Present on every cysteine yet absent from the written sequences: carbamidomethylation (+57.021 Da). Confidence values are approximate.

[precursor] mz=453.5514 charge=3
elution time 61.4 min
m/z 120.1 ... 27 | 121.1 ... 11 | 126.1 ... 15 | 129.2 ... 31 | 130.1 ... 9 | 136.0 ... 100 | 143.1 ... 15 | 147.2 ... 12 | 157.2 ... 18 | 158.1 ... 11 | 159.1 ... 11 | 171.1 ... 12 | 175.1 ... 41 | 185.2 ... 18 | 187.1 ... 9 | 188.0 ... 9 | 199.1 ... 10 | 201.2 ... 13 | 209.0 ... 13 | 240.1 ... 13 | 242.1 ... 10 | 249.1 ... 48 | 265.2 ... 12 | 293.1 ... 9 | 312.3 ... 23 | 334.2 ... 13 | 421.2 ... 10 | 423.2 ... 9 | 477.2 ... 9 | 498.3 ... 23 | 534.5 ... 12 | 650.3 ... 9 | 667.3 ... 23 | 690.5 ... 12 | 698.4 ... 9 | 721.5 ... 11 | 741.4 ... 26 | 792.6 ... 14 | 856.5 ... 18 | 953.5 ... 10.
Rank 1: LYEPDGSVWHR
Match confidence: very strong, 99%
Mods: none | Calculated mass: 1357.6415 Da | Mass error: -6.7 ppm | Cleavages seen: 6 of 10 | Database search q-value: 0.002 | Taxon: Prymnesium parvum | Observed mass: 1357.632 Da
Fragment annotation:
m/z 136.0: imm. Y
m/z 159.1: imm. W
m/z 175.1: y1
m/z 249.1: a2
m/z 312.3: y2
m/z 477.2: y8++
m/z 498.3: y3
m/z 741.4: y6
m/z 856.5: y7
m/z 953.5: y8

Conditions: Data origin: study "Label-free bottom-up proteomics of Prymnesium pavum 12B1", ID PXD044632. Species: Prymnesium parvum. Experimental condition: strain: 12B1; material: lyophilized cell pellet; extract: tryptic peptides (urea/SDS lysate). Digestion was done with trypsin. MS instrument: Orbitrap Fusion | fragmentation: HCD. Fragment tolerance: 0.5 m/z.